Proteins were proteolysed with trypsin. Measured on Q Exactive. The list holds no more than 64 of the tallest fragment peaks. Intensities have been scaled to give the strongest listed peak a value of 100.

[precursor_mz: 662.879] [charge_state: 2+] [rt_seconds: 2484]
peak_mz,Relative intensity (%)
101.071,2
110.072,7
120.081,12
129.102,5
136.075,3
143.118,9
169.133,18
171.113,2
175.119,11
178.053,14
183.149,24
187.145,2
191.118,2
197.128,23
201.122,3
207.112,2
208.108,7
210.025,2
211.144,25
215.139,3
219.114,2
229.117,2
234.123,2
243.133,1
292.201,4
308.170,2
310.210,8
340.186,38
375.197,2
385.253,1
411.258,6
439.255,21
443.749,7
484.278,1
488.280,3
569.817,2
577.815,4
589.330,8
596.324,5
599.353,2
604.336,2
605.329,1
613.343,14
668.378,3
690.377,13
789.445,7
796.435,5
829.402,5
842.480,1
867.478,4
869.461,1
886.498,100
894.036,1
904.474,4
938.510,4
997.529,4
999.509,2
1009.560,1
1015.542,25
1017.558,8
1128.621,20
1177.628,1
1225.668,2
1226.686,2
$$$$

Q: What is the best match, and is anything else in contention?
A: VPLEPVTTLAER (very high)

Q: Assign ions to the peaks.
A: 169.133 is a2; 175.119 is y1; 183.149 is internal-PL-CO; 187.145 is internal-TL-CO; 197.128 is b2; 201.122 is internal-VT; 211.144 is internal-PL; 215.139 is internal-TL; 243.133 is internal-LE; 292.201 is b3-H2O; 310.210 is b3; 340.186 is internal-PLE; 375.197 is y3; 411.258 is a4; 439.255 is b4; 443.749 is y8²⁺; 488.280 is y4; 589.330 is y5; 604.336 is y11-H2O²⁺; 613.343 is y11²⁺; 690.377 is y6; 789.445 is y7; 869.461 is y8-NH3; 886.498 is y8; 997.529 is y9-H2O; 1015.542 is y9; 1128.621 is y10; 1225.668 is y11
Another precursor seems to contribute: FASFDDEPAAAASIGQVHR (3+), giving 219.114 is b2; 596.324 is y5; 796.435 is y7; 867.478 is y8; 938.510 is y9